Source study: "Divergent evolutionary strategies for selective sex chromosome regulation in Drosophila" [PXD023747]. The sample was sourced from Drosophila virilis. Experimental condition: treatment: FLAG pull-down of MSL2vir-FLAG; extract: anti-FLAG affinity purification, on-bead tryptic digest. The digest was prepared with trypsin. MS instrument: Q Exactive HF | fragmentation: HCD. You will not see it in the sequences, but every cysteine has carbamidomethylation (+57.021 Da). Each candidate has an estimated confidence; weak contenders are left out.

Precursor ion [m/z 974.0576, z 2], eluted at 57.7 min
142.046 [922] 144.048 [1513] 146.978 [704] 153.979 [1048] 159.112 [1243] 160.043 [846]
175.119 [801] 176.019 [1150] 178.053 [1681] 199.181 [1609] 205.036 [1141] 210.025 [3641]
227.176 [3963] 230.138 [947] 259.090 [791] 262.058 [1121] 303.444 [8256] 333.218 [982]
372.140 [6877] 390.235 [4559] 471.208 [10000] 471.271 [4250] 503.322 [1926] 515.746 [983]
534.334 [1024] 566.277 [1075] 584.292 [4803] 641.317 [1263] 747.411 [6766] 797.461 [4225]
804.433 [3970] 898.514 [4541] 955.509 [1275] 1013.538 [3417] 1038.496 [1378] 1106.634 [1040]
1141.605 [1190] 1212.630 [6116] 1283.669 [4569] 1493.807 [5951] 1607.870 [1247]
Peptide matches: {"LLINPLAAQDTPKTPAQR": "99%"}
PTMs: none | Calculated mass: 1946.0949 Da | From protein: Ribosomal RNA processing protein 1 homolog (Dvir\GJ18264, B4M977) | Taxon: Drosophila virilis | Observed mass: 1946.101 Da | Order not fixed by the main ion series: P5-L6, P12-T14, P15-Q17
Identified fragments: y1 +R 175.119; y4 +PAQ 471.271; y7 +PKT 797.461; y8 +T 898.514; y9 +D 1013.538; y10 +Q 1141.605; y11 +A 1212.630; y12 +A 1283.669; y14 +PL 1493.807; y14^2 747.411; y15 +N 1607.870; y15^2 804.433; b2 +LL 227.176; b5-NH3 534.334; a2 199.181